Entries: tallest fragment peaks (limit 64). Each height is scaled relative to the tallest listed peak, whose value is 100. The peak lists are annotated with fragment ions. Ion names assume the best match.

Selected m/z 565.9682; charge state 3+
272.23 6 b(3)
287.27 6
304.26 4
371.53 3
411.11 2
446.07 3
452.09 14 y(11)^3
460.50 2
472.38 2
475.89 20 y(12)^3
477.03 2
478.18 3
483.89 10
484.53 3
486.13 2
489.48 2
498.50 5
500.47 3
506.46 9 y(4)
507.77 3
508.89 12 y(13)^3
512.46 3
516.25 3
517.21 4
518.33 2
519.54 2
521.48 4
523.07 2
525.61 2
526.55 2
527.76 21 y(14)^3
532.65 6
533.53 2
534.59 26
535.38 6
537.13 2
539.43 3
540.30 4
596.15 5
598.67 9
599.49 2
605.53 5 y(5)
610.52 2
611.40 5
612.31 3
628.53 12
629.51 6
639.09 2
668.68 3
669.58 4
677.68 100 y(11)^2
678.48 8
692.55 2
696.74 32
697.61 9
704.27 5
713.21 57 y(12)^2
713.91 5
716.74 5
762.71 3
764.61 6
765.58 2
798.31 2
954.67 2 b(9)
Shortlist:
* DGVAPQTREHVFLAR [near certain, 99%]
Modified residues: none; Formula: C74H118N24O22; Theoretical neutral mass: 1694.8853 Da; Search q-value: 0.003; Specificity: one end was not made by the enzyme

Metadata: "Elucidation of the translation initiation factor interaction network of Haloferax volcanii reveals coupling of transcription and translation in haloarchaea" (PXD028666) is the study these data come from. The sample originates from Haloferax volcanii. The study maps the protein-protein interaction network of archaeal translation initiation factors and RNA polymerase subunits in Haloferax volcanii. N-terminally His6-tagged baits were overproduced in deletion or wild-type strains, affinity isolated under high salt, and co-isolated proteins identified by LC-MS/MS, with DHFR-overproducing and empty-vector strains as negative controls, in three biological replicates. Sample details: material: cytoplasmic extract, nickel affinity eluate; extract: His6-tag co-affinity isolation, tryptic digest. Enzymatic digestion was performed using trypsin. Setup: LTQ Orbitrap Velos, CID. Low-resolution MS/MS; allow 0.5 m/z on fragment masses.